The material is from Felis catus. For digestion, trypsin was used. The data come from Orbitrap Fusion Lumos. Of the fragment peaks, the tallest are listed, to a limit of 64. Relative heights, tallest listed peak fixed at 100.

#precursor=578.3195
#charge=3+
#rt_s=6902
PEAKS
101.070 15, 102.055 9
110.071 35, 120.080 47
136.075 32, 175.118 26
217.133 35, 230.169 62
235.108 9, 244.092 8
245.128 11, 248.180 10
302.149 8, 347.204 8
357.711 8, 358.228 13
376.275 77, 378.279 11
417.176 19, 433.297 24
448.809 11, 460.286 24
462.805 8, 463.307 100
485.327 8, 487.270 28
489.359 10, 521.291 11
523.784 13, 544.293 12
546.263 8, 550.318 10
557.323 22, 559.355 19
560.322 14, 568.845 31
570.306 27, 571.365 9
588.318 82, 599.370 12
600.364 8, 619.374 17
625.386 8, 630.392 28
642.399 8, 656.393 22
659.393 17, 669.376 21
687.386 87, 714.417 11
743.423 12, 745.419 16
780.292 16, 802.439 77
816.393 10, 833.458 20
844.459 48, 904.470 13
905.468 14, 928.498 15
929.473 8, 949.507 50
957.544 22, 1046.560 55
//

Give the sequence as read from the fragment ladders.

The precursor's neutral mass is 1731.937 Da, given m/z 578.3195 and charge 3+.

For the y series, read from the C-terminus and start from water plus a proton (19.018):
y1 175.118: +156.100 = R
y3 347.204: +172.086 = tentatively A + T, order unknown
y4 460.286: +113.082 = L/I
y5 559.355: +99.069 = V
y6 630.392: +71.037 = A
y7 745.419: +115.027 = D
y8 802.439: +57.020 = G
y9 949.507: +147.068 = F
y10 1046.560: +97.053 = P
Step from the last y ion to MH+: 686.38 = a gap, not read here

b-ion series, N-terminus onward, starting at 1.007 (a proton):
b1 358.228: +357.221 = Q with the terminal +229.16
b2 487.270: +129.042 = E
b3 588.318: +101.048 = T
b4 687.386: +99.068 = V

These singly charged ions give only part of the sequence: (+229.16)-QETVPFGDAVL{172.086}R. Each L may be isoleucine.

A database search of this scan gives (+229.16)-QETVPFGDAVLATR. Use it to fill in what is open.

- AT: calculated 172.085, observed 172.086
Whole peptide: calculated 1731.936 Da, measured 1731.937.

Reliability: 0.99
Annotated peaks: 687.386 [b4], 588.318 [b3], 802.439 [y8], 230.169 [tag ion], 1046.560 [y10], 949.507 [y9], 120.080 [imm(F)], 217.133 [internal-PF-CO], 487.270 [b2], 630.392 [y6], 570.306 [b3-H2O], 175.118 [y1], 460.286 [y4], 669.376 [b4-H2O], 417.176 [internal-PFGD], 559.355 [y5], 659.393 [a4], 745.419 [y7], 101.070 [imm(Q)], 560.322 [a3], 523.784 [y10++], 358.228 [b1], 245.128 [internal-PF], 102.055 [imm(E)], 244.092 [internal-GDA], 302.149 [internal-PFG], 347.204 [y3]